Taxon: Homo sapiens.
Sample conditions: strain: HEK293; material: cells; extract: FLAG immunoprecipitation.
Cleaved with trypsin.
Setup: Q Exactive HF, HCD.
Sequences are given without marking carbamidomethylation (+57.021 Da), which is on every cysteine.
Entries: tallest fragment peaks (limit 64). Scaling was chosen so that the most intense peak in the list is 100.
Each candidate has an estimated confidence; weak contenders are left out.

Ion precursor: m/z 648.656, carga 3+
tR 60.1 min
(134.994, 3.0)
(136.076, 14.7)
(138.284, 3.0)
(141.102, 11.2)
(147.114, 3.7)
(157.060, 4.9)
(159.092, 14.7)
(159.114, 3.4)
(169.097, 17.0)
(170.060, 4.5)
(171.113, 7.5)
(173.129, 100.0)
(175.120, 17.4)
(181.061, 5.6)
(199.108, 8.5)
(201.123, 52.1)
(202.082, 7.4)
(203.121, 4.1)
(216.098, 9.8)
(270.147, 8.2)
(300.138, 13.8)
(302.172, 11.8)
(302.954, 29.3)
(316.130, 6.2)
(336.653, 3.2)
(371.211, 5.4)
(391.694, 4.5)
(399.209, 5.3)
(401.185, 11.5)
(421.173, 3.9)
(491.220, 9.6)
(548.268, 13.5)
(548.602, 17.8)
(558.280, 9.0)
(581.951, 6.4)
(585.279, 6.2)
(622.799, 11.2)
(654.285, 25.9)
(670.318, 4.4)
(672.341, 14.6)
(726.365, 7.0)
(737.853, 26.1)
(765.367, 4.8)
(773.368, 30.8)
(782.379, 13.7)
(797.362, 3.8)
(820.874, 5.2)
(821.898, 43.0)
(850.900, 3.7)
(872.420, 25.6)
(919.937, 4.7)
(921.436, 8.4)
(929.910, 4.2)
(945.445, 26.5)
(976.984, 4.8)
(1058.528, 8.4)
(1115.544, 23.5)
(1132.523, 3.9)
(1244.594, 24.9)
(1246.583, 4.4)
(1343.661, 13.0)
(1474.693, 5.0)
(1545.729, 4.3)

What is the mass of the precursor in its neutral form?
The neutral mass is 1942.946 Da, from (m/z − 1.00728) × 3.

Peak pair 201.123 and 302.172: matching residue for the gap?
Gap: 101.049 | Match: threonine (T) | Residue mass: 101.048

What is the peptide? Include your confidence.
TVTPAMVEGIYKYNSDR (very strong)

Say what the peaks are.
173.129 a2; 201.123 b2; 821.898 y14^2; 773.368 y13^2; 945.445 y7; 737.853 y12^2; 654.285 y5; 872.420 y15^2; 1244.594 y10; 1115.544 y9; 548.602 y14^3 iso1; 175.120 y1; 169.097 int PA; 136.076 imm. Y; 672.341 y11^2; 300.138 int PAM; 782.379 y6; 548.268 y14^3; 1343.661 y11; 302.172 b3; 401.185 int TPAM; 141.102 int PA-28; 622.799 y10^2; 491.220 y4; 558.280 y9^2; 199.108 int TP; 1058.528 y8; 270.147 int TPA; 171.113 int GI; 202.082 int NS; 581.951 y15^3; 399.209 int PAMV; 1474.693 y12; 391.694 y6^2; 1545.729 y13